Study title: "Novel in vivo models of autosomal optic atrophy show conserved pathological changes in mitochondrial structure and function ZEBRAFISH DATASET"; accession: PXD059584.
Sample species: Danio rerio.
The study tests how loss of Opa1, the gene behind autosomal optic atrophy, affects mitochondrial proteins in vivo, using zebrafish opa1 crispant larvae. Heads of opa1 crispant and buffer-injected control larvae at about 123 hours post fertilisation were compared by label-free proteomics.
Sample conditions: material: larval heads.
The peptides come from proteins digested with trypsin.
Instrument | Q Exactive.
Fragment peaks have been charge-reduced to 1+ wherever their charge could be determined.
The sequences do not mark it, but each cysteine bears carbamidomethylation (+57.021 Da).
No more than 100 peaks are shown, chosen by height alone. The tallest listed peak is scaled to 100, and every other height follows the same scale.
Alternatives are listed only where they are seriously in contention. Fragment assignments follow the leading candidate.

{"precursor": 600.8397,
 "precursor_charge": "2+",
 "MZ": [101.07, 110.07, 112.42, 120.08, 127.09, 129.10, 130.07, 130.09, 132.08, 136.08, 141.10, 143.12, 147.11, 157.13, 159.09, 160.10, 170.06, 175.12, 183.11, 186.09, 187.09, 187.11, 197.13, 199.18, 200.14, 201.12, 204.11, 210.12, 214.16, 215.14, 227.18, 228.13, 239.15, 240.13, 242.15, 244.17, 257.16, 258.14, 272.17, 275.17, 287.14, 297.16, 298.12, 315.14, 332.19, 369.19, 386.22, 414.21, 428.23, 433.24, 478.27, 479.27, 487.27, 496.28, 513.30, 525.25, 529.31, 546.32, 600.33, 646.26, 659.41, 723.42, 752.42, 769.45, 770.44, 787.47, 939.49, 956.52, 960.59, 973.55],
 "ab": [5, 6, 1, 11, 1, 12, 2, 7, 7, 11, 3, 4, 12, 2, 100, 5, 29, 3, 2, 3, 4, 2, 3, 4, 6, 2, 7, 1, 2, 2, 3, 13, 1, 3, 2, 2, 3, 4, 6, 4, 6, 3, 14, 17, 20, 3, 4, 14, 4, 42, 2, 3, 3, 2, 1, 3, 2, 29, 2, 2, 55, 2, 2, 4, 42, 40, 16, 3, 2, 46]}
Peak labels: 147.11 [y1+ +K], 275.17 [y2+ +Q], 332.19 [y3+ +G], 433.24 [y4+ +T], 546.32 [y5+ +L], 659.41 [y6+ +L], 787.47 [y7+ +Q], 973.55 [y8+ +W], 487.27 [y8++], 228.13 [b3+ +GGI], 414.21 [b4+ +W], 129.10 [y1-H2O+], 130.09 [y1-NH3+], 257.16 [y2-H2O+], 258.14 [y2-NH3+], 769.45 [y7-H2O+], 770.44 [y7-NH3+], 956.52 [y8-NH3+], 478.27 [y8-H2O++], 210.12 [b3-H2O+], 525.25 [b5-NH3+], 200.14 [a3+], 386.22 [a4+], 186.09 [int(GQ)], 197.13 [int(LT-H2O)], 199.18 [int(LL-CO)], 214.16 [int(QL-CO)], 215.14 [int(LT)], 227.18 [int(LL)], 242.15 [int(QL)], 287.14 [int(TGQ)], 315.14 [int(WQ)], 428.23 [int(IWQ)], 101.07 [imm. Q], 159.09 [imm. W], 160.10 [imm. W isotope]
Top hit: GGIWQLLTGQK
Posterior probability: 99%
Not ruled out: -
Chemical formula: C55H89N15O15 | Error: -1.2 ppm | Protein's organism: Danio rerio | Measured neutral mass: 1199.665 Da | Order not fixed by the main ion series: G1-I3